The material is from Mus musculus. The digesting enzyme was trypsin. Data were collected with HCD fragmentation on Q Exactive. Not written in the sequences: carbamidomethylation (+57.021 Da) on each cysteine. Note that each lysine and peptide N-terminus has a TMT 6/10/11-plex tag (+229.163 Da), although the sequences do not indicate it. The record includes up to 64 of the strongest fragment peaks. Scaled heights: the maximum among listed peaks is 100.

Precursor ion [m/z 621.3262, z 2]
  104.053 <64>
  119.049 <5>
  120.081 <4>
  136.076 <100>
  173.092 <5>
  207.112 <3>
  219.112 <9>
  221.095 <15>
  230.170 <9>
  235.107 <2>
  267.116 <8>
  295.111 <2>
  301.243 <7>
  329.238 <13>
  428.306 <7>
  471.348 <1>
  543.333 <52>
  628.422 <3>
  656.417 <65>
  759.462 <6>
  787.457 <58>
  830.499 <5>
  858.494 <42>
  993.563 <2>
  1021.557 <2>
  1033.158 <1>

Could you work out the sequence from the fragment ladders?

Neutral mass 1240.638 Da (precursor m/z 621.3262, 2+).

Here is the b series, read from the N-terminus and starting from a proton (1.007):
b1 329.238: +328.231 = V with the terminal +229.16
b2 428.306: +99.068 = V
b3 543.333: +115.027 = D
b4 656.417: +113.084 = L/I
b5 787.457: +131.040 = M
b6 858.494: +71.037 = A
b7 1021.557: +163.063 = Y
Last b ion to whole peptide (MH+, less water): 202.08 = possibly A + M, or D + S, or T + T (order not shown)

These singly charged ions give only part of the sequence: VVDLMAY[gap 202.08]. Read L as L or I.

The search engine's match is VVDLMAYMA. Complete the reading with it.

202.08 Da is MA, whose residues add up to 202.078.
Calculated mass 1240.640 Da; observed 1240.638 Da.

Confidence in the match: 0.99
Peaks accounted for: immonium M (104.05), immonium Y (136.08), internal AY-28 (207.11), y2 (221.10), whole tag (230.17), internal AY (235.11), internal YM-28 (267.12), internal YM (295.11), a1 (301.24), b1 (329.24), b2 (428.31), b3 (543.33), a4 (628.42), b4 (656.42), a5 (759.46), b5 (787.46), a6 (830.50), b6 (858.49), a7 (993.56), b7 (1021.56)